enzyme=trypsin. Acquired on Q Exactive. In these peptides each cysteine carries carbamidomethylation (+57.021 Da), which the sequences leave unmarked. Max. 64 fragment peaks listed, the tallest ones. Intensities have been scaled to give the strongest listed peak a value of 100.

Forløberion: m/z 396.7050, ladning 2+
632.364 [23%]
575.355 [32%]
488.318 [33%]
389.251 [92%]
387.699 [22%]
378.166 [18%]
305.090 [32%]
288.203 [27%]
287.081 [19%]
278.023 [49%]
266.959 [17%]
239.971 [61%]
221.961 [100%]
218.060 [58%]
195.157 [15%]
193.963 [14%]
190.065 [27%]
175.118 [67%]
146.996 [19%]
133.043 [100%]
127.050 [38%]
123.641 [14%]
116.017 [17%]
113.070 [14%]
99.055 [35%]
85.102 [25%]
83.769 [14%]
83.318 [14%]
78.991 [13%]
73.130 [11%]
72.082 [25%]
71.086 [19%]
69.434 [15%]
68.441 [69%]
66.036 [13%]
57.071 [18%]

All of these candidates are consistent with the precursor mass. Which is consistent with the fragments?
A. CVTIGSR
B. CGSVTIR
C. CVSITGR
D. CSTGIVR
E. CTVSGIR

B fits best. b and y ions that find a matching peak: 2 for A, 8 for B, 2 for C, 2 for D and 3 for E.

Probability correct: 0.99
Peaks accounted for: 72.082: imm. V; 133.043: a_1; 175.118: y_1; 190.065: a_2; 218.060: b_2; 287.081: b_3-H2O; 288.203: y_2; 305.090: b_3; 387.699: parent-H2O²⁺; 389.251: y_3; 488.318: y_4; 575.355: y_5; 632.364: y_6